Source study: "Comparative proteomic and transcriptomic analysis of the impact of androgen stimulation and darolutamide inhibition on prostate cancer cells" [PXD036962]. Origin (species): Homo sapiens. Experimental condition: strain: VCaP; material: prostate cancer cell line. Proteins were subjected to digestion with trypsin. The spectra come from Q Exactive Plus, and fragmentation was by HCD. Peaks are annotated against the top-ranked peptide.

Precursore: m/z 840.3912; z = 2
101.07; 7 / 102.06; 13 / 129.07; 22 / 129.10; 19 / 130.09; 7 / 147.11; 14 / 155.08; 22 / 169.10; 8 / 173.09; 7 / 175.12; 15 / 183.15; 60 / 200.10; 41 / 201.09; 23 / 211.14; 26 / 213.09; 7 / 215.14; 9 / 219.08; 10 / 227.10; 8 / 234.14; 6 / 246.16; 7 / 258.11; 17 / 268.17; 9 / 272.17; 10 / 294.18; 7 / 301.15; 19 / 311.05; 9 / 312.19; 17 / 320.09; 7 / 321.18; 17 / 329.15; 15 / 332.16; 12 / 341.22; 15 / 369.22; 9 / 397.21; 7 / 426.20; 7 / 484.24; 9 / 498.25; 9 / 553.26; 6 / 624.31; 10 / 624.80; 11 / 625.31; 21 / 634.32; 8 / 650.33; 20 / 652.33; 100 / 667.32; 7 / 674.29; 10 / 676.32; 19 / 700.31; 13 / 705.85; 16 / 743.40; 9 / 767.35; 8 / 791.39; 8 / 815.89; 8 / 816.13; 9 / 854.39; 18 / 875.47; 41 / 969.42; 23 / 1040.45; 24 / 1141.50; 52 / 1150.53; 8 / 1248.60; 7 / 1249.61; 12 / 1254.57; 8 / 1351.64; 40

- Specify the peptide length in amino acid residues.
  17 residues long.

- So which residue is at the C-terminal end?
  Lysine, K.

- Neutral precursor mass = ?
  The m/z less the proton mass (1.00728), all multiplied by 2, is 1678.768 Da.

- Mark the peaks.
  147.11 = y1 | 234.14 = y2 | 321.18 = y3 | 484.24 = y4 | 652.33 = y6 | 767.35 = y7 | 854.39 = y8 | 969.42 = y9 | 1040.45 = y10 | 1141.50 = y11 | 1254.57 = y12 | 1351.64 = y13 | 676.32 = y13++ | 129.07 = b2 | 200.10 = b3 | 329.15 = b4 | 426.20 = b5 | 129.10 = y1-H2O | 130.09 = y1-NH3 | 634.32 = y6-H2O | 667.32 = y13-H2O++ | 101.07 = a2 | 301.15 = a4 | 155.08 = int. TA-H2O | 169.10 = int. PA | 173.09 = int. TA | 183.15 = int. PI-CO | 201.09 = int. AE | 211.14 = int. PI | 213.09 = int. DP | 215.14 = int. IT | 227.10 = int. EP | 258.11 = int. GAE | 294.18 = int. PIT-H2O | 312.19 = int. PIT | 498.25 = int. PITAD | 102.06 = imm(E)

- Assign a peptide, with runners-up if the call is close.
  AGAEPITADSDPAYSSK (99%)